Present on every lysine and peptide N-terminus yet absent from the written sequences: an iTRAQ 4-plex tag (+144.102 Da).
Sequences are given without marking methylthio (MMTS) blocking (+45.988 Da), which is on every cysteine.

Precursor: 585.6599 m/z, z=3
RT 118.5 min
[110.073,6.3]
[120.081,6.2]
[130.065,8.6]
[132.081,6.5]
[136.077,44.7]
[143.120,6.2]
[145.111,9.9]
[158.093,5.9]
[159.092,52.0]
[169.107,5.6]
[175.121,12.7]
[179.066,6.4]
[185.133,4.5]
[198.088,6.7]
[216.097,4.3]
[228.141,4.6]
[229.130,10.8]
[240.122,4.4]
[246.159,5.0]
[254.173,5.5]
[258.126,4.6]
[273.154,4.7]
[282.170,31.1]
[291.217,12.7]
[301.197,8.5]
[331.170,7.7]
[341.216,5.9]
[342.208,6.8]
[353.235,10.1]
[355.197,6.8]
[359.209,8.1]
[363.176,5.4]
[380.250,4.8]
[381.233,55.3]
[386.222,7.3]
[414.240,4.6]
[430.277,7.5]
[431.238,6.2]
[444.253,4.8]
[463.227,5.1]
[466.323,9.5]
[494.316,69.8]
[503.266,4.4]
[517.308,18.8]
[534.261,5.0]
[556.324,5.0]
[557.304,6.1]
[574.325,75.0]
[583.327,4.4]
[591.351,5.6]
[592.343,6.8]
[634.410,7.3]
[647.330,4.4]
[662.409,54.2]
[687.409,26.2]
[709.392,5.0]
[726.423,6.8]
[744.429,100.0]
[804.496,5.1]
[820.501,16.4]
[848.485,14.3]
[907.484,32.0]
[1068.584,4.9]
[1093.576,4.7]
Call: HVLPAWYGLGSALAR
Assignment confidence: very strong, 99%
Modifications: only the fixed ones | Mass error: -9.7 ppm | Bond coverage: 12 of 14 | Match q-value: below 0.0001 | Protein: Phosphoenolpyruvate carboxylase (ppc, A0A2W1K3S2) | Position in protein: 770-784
Assigned peaks:
  110.073 imm H
  136.077 imm Y
  145.111 cleaved tag
  158.093 y(1)-17
  159.092 imm W
  175.121 y(1)
  198.088 int(GSA-18)
  216.097 int(GSA)
  229.130 y(2)-17
  246.159 y(2)
  254.173 a(1)
  282.170 b(1)
  342.208 y(3)-17
  353.235 a(2)
  381.233 b(2)
  430.277 y(4)
  466.323 a(3)
  494.316 b(3)
  517.308 y(5)
  556.324 y(6)-18
  557.304 y(6)-17
  574.325 y(6)
  634.410 a(5)
  662.409 b(5)
  687.409 y(7)
  726.423 y(8)-18
  744.429 y(8)
  848.485 b(6)
  907.484 y(9)
  1068.584 b(8)
  1093.576 y(10)

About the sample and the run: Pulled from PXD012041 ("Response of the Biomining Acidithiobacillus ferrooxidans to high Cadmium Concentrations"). The sample originates from Acidithiobacillus ferrooxidans ATCC 53993. Recorded for this sample: strain: ATCC 53993; material: cells; itraq mix: control (114), adapted to 100 mM CdSO4 (115), 60 min shock in 75 mM CdSO4 (116). For digestion, trypsin was used. Tandem mass spectra were obtained on TripleTOF 5600.